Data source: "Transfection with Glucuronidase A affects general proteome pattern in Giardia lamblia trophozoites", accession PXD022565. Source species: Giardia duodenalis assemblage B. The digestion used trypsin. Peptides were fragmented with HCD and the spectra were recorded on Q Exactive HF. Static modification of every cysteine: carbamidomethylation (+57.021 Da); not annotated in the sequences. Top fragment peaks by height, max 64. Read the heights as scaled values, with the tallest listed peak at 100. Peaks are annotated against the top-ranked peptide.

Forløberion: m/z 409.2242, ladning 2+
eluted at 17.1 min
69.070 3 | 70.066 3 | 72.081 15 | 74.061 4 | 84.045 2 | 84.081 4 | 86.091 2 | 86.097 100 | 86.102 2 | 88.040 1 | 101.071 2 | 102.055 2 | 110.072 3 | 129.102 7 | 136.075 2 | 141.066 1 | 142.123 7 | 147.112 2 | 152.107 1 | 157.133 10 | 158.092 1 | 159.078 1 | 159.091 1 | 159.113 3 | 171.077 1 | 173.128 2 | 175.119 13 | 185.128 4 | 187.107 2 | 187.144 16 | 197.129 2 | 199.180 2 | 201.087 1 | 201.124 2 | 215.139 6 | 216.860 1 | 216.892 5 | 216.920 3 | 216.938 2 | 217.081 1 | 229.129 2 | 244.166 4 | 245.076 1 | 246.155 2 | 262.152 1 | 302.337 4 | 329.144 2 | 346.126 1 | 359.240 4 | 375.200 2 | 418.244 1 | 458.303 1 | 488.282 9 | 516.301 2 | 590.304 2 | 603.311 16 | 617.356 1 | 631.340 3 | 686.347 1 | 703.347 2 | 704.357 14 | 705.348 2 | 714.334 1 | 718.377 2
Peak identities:
  175.12 y1
  246.16 y2
  359.24 y3
  488.28 y4
  603.31 y5
  704.36 y6
  215.14 b2
  158.09 y1-NH3
  229.13 y2-NH3
  686.35 y6-H2O
  197.13 b2-H2O
  187.14 a2
  157.13 internal-IA-CO
  185.13 internal-IA
  217.08 internal-TD
  245.08 internal-DE
  346.13 internal-TDE
  74.06 imm. T
  84.05 imm. E-H2O
  86.10 imm. L/I
  88.04 imm. D
  102.06 imm. E
Proposed peptide: ITDEIAR
Probability: 98%
Calculated mass: 816.4341 Da; Explained intensity: 65%; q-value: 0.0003; Observed mass: 816.434 Da